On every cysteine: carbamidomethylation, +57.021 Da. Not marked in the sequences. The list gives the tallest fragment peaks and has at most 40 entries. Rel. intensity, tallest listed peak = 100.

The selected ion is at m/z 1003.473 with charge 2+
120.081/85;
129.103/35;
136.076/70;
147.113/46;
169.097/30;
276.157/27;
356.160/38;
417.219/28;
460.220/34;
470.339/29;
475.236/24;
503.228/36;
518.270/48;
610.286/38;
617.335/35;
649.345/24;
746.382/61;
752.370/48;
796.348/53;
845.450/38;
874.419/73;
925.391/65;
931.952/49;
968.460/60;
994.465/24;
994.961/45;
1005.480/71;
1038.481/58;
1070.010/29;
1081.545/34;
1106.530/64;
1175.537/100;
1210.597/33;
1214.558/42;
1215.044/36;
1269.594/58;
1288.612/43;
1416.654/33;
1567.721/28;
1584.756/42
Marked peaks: 147.113 (y1 +K); 276.157 (y2 +E); 610.286 (y5 +GNY); 796.348 (y7 +GE); 925.391 (y8 +E); 1038.481 (y9 +I); 1175.537 (y10 +H); 1288.612 (y11 +L); 1416.654 (y12 +Q); 752.370 (y13²⁺ +S); 874.419 (y15²⁺ +PF); 356.160 (b3 +[Gln->pyro-Glu]-QFP); 503.228 (b4 +F); 968.460 (b8); 1081.545 (b9 +I); 1210.597 (b10 +E); 1567.721 (b14); 129.103 (y1-H2O); 475.236 (a4); 994.465 (parent-H2O²⁺); 994.961 (parent-NH3²⁺); 460.220 (int(PFSQ)); 120.081 (Imm-F); 136.076 (Imm-Y)
Peptide: [Gln->pyro-Glu]-QFPFSQLHIEGEGNYEK
Certainty: 0.90
Chemical formula: C92H128N22O29 | Intensity explained: 62% | Bond coverage: 13 of 16 | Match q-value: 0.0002 | Source protein: Ectonucleoside triphosphate diphosphohydrolase 1 (ENTPD1, A0A8V0ZNW3) | Location: 430-446 | Taxon: Gallus gallus | Order taken from the database: Q1-F2, G11-E12, G13-N14

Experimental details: The sample: organism: Gallus gallus; fraction: high-pH fraction 7. The protease here was trypsin. Fragmentation was carried out by HCD, with Q Exactive as the instrument.